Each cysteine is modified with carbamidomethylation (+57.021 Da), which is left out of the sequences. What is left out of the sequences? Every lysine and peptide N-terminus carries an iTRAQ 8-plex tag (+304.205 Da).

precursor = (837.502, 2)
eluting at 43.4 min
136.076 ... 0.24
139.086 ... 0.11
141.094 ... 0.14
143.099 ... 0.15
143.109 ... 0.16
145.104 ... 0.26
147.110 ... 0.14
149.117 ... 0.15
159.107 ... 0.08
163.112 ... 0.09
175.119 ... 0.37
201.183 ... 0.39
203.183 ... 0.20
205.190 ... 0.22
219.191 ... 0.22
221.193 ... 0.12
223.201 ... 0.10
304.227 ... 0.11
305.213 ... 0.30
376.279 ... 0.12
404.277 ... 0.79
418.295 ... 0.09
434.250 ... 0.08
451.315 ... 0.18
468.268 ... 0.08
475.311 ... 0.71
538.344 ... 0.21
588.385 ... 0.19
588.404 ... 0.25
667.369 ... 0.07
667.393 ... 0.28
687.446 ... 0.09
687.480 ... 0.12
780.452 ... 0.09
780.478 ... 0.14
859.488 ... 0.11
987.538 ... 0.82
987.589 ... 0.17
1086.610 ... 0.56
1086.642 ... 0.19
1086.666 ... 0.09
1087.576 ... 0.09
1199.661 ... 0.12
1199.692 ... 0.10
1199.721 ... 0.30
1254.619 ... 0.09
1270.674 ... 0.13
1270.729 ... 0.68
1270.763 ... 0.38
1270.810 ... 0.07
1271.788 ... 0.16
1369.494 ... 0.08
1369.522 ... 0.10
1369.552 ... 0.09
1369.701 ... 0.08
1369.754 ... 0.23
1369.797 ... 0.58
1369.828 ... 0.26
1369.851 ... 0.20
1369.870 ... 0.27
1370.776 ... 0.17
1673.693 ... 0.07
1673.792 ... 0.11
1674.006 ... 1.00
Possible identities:
1. VAIVGAGVSGLASIR 0.90
Modified residues: only the fixed ones
Intensity explained: 25%
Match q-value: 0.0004
Protein's organism: Felis catus
Precursor neutral mass: 1672.989 Da
What each peak is:
136.076 ... 0.24 = unknown
139.086 ... 0.11 = unknown
141.094 ... 0.14 = unknown
143.099 ... 0.15 = unknown
143.109 ... 0.16 = unknown
145.104 ... 0.26 = unknown
147.110 ... 0.14 = unknown
149.117 ... 0.15 = unknown
159.107 ... 0.08 = unknown
163.112 ... 0.09 = unknown
175.119 ... 0.37 = y1
201.183 ... 0.39 = unknown
203.183 ... 0.20 = unknown
205.190 ... 0.22 = unknown
219.191 ... 0.22 = unknown
221.193 ... 0.12 = unknown
223.201 ... 0.10 = unknown
304.227 ... 0.11 = unknown
305.213 ... 0.30 = whole tag
376.279 ... 0.12 = a1
404.277 ... 0.79 = b1
418.295 ... 0.09 = unknown
434.250 ... 0.08 = unknown
451.315 ... 0.18 = unknown
468.268 ... 0.08 = unknown
475.311 ... 0.71 = b2
538.344 ... 0.21 = unknown
588.385 ... 0.19 = unknown
588.404 ... 0.25 = b3
667.369 ... 0.07 = unknown
667.393 ... 0.28 = unknown
687.446 ... 0.09 = unknown
687.480 ... 0.12 = b4
780.452 ... 0.09 = unknown
780.478 ... 0.14 = unknown
859.488 ... 0.11 = y9
987.538 ... 0.82 = unknown
987.589 ... 0.17 = unknown
1086.610 ... 0.56 = unknown
1086.642 ... 0.19 = y12
1086.666 ... 0.09 = unknown
1087.576 ... 0.09 = unknown
1199.661 ... 0.12 = unknown
1199.692 ... 0.10 = unknown
1199.721 ... 0.30 = y13
1254.619 ... 0.09 = unknown
1270.674 ... 0.13 = unknown
1270.729 ... 0.68 = unknown
1270.763 ... 0.38 = y14
1270.810 ... 0.07 = unknown
1271.788 ... 0.16 = unknown
1369.494 ... 0.08 = unknown
1369.522 ... 0.10 = unknown
1369.552 ... 0.09 = unknown
1369.701 ... 0.08 = unknown
1369.754 ... 0.23 = unknown
1369.797 ... 0.58 = unknown
1369.828 ... 0.26 = unknown
1369.851 ... 0.20 = unknown
1369.870 ... 0.27 = unknown
1370.776 ... 0.17 = unknown
1673.693 ... 0.07 = unknown
1673.792 ... 0.11 = unknown
1674.006 ... 1.00 = unknown

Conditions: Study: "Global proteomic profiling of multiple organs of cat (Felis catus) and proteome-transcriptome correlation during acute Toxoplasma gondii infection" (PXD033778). In terms of species, the sample is from Felis catus. Conditions of this sample: time: 7 days post-infection. Digestion of the proteins employed trypsin. Acquired on TripleTOF 5600.